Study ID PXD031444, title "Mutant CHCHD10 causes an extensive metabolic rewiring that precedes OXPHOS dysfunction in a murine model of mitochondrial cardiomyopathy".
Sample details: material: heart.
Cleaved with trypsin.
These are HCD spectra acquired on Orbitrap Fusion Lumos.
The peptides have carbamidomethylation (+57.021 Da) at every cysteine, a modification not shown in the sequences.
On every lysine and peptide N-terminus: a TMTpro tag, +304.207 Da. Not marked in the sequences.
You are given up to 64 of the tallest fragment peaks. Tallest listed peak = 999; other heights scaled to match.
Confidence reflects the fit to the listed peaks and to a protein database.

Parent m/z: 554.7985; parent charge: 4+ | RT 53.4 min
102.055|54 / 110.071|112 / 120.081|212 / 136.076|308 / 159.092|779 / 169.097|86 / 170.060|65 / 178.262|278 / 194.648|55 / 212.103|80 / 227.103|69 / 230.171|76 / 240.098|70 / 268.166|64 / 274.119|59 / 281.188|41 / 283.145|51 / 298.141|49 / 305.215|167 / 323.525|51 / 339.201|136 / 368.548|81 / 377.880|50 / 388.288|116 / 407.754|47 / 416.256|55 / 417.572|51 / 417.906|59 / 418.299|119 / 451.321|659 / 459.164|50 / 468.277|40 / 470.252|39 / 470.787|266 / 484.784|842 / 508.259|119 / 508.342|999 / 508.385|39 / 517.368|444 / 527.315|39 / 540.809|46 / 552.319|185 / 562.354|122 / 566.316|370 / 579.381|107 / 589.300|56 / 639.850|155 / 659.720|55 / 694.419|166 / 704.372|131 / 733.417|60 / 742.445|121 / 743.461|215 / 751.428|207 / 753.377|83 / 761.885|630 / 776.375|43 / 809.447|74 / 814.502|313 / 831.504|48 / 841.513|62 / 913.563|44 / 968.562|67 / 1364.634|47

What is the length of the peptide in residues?
12 residues in total.

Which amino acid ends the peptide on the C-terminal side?
Lysine (K).

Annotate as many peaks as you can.
102.055: imm(E); 110.071: imm(H); 120.081: imm(F); 136.076: imm(Y); 159.092: imm(W); 305.215: cleaved tag; 323.525: b5^3; 339.201: y3-NH3^2; 377.880: b6^3; 416.256: b4^2; 451.321: y1; 484.784: b5^2; 508.259: b9^3; 508.342: y2; 566.316: b6^2; 639.850: b7^2; 694.419: y3; 704.372: b8^2; 753.377: b9-NH3^2; 761.885: b9^2; 809.447: y4; 831.504: b4; 968.562: b5

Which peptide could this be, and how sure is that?
RIEQHYFEDWGK, probability 99%
Probably mixed in: LVPEAVGDQK, 3+, precursor 555.33. Ions: 517.368: b2; 579.381: y2; 743.461: b4; 751.428: y4; 814.502: b5; 913.563: b6